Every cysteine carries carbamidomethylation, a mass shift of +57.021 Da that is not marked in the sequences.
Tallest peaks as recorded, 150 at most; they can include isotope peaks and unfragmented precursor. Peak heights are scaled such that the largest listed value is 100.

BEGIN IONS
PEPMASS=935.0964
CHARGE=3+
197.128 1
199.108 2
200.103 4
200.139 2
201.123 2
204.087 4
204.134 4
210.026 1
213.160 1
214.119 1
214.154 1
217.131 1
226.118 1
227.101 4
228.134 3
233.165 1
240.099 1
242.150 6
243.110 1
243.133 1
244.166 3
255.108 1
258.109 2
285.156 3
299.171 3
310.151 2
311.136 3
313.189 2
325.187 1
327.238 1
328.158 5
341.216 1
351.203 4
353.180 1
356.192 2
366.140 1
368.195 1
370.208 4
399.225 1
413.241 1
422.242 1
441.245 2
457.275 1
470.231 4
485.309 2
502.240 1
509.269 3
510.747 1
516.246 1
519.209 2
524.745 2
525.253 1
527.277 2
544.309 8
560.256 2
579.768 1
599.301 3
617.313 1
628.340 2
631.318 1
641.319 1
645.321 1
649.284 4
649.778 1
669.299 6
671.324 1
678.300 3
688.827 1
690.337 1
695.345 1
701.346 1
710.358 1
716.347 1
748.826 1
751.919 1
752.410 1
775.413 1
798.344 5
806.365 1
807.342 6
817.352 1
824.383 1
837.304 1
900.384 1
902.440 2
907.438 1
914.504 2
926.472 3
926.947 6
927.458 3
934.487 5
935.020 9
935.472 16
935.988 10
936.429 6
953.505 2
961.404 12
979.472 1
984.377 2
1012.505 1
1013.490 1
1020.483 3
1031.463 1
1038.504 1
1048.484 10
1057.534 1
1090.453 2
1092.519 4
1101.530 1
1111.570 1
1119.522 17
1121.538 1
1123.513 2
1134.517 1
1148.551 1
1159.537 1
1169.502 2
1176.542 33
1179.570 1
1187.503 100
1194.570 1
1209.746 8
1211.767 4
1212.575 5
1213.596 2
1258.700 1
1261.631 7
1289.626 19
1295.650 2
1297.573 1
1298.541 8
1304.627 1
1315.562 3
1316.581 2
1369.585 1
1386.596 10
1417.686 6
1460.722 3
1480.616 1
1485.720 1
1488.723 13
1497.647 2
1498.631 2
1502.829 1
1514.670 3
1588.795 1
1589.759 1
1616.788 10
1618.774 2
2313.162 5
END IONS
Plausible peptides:
1. GDRYWEQLAGIQAQPEYECSAFGK - firm
Modifications: only the fixed ones
Molecular formula: C124H179N33O40S
Monoisotopic mass: 2802.2708 Da
Precursor error: -1.2 ppm
Intensity explained: 62%
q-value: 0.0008
Protein: Uncharacterized protein (NEMVEDRAFT_v1g203270, A7RWN6)
Precursor neutral mass: 2802.267 Da
Order taken from the database: G1-W5, Q7-L8, G23-K24
Peak labels:
  199.108 internal PE-CO
  200.103 internal QA
  204.134 y2
  214.154 internal QL-CO
  226.118 internal QP
  227.101 internal PE
  240.099 internal EQ-H2O
  242.150 internal QL
  258.109 internal EQ
  299.171 internal GIQ
  313.189 internal QLA
  351.203 y3
  370.208 internal QLAG
  422.242 y4
  441.245 internal IQAQ
  509.269 y5
  519.209 internal PEYE
  524.745 b8++
  579.768 b10-H2O++
  645.321 b11++
  649.284 y11-H2O++
  669.299 y6
  678.300 b5
  748.826 y13-H2O++
  798.344 y7
  807.342 b6
  961.404 y8
  1020.483 a8
  1031.463 b8-NH3
  1048.484 b8
  1090.453 y9
  1119.522 b9
  1148.551 a10
  1169.502 y10-H2O
  1176.542 b10
  1187.503 y10
  1261.631 a11
  1289.626 b11
  1298.541 y11-NH3
  1315.562 y11
  1386.596 y12
  1417.686 b12
  1460.722 a13
  1488.723 b13
  1514.670 y13
  1588.795 a14
  1616.788 b14

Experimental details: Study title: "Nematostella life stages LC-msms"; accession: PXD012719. The sample was prepared from Nematostella vectensis. Proteins were cut into peptides with trypsin. Instrument for these spectra: Q Exactive. The software merged each recognised isotope cluster into one peak at charge 1.